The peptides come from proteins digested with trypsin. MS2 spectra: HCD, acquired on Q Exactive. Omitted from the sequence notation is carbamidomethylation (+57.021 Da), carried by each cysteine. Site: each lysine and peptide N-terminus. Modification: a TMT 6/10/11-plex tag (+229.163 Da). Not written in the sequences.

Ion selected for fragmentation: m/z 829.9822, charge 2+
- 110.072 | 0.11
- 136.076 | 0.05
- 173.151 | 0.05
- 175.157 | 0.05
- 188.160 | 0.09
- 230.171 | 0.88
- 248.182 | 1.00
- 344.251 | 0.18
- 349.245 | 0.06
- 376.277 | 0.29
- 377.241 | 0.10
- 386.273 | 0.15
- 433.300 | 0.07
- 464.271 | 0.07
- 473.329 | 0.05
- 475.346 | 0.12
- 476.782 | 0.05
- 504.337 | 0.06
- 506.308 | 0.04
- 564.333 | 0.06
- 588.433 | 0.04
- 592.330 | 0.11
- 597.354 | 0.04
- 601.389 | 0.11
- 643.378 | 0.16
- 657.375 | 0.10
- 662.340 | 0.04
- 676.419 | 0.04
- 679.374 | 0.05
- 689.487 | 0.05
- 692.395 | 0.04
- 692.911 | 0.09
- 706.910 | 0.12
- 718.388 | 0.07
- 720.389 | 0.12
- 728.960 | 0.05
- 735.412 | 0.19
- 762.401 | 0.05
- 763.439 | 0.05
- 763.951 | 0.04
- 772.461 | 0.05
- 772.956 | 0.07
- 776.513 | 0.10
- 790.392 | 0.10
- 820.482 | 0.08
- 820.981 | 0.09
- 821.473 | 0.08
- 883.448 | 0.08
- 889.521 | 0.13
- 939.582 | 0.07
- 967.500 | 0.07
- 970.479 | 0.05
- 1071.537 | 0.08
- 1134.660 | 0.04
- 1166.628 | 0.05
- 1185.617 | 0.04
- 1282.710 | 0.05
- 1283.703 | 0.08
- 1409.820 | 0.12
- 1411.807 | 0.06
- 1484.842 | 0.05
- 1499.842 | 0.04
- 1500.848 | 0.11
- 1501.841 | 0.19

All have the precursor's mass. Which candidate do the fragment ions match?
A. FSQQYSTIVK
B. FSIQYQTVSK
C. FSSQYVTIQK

Choice A (FSQQYSTIVK). Number of matched b and y ions: 15 for A, 5 for B and 7 for C.

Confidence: 99%
Assigned peaks: 230.171: whole tag, 376.277: y(1), 475.346: y(2), 720.389: b(4), 592.330: b(3), 377.241: b(1), 776.513: y(5), 820.981: prec-H2O^2+, 1283.703: b(9), 1071.537: b(7), 821.473: prec-NH3^2+, 883.448: b(5), 939.582: y(6), 464.271: b(2), 349.245: a(1), 564.333: a(3), 970.479: b(6), 689.487: y(4), 136.076: imm. Y, 1282.710: y(9), 692.395: a(4), 588.433: y(3)